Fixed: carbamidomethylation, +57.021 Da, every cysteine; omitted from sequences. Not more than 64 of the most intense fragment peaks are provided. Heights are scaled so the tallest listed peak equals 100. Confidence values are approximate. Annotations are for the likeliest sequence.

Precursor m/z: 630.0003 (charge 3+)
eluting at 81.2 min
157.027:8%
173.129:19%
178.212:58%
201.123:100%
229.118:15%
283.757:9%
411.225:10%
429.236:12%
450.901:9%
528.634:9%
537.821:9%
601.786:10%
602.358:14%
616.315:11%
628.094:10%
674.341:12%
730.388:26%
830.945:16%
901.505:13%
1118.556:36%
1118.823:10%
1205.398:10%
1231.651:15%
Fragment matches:
201.123	a2
229.118	b2
411.225	b4-H2O
429.236	b4
602.358	y6
616.315	y11++
730.388	y13++
901.505	y8
1118.556	y10
1231.651	y11
Assignment: DITVLDLGCGK(gg)GGDLLK (90%)
Theoretical neutral mass: 1886.9772 Da
Mass error: +1.0 ppm
Share of listed intensity explained: 57%
Protein match: mRNA cap guanine-N(7) methyltransferase (RNMT, O43148)
Location: 198-214
Precursor neutral mass: 1886.979 Da

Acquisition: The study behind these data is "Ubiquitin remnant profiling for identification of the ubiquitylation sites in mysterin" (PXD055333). The sample material stems from Homo sapiens. Sample details: strain: HEK293T; material: cells; genotype: mysterin ATPase mutant (K2426A/K2775A) overexpression; extract: K-ε-GG ubiquitin remnant peptide enrichment. Cleaved with trypsin. MS/MS on Orbitrap Fusion Lumos, fragmentation by HCD.